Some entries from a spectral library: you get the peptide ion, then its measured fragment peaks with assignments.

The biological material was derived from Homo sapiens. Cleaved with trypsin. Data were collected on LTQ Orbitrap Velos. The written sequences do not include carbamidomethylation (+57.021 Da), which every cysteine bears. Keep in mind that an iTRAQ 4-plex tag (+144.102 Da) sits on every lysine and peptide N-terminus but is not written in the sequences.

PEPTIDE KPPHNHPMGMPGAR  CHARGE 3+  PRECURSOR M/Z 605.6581
  110.0719 (29) (immonium H)
  145.1087 (9) (cleaved tag)
  153.1034 (4)
  163.1198 (32)
  175.1202 (16) (y(1))
  201.1068 (5)
  224.1159 (6)
  235.0842 (6)
  235.1204 (6)
  252.1111 (10)
  286.1242 (5) (int(PMG))
  291.2175 (7)
  308.6829 (4)
  360.7444 (9)
  374.7422 (9) (b(4)^2)
  383.2067 (13) (y(4)-17)
  400.2328 (16) (y(4))
  408.6991 (9) (y(8)^2)
  417.3097 (17) (b(1))
  417.7667 (6)
  431.7638 (26) (b(5)^2)
  444.0260 (5)
  444.2334 (8)
  444.2752 (13)
  444.4602 (14)
  444.5403 (7)
  444.6049 (100)
  445.6430 (23)
  445.7437 (96)
  445.8553 (15)
  445.9898 (5)
  446.2181 (15) (int(PPHN))
  458.2753 (4)
  468.2232 (8)
  477.7829 (8)
  483.2781 (14)
  486.2962 (27)
  491.7807 (4) (b(6)-17^2)
  500.2941 (13) (b(6)^2)
  502.2892 (15)
  514.8226 (4)
  555.2815 (10)
  566.2499 (4)
  583.2779 (9) (int(PPHNH))
  588.2966 (25) (y(6))
  599.9821 (6) (prec-17^3)
  607.3661 (10)
  616.3604 (4)
  643.3571 (4)
  644.3398 (13)
  651.3092 (4) (y(12)^2)
  652.3676 (4)
  691.3227 (5) (y(13)-17^2)
  698.7924 (4)
  699.8353 (16) (y(13)^2)
  719.3369 (19) (y(7))
  724.4113 (4)
  729.7377 (6)
  748.4797 (5) (b(4))
  799.3683 (4) (y(8)-17)
  816.3917 (85) (y(8))
  835.9316 (5)
  862.5204 (11) (b(5))
  953.4514 (5) (y(9))
Confidence: near certain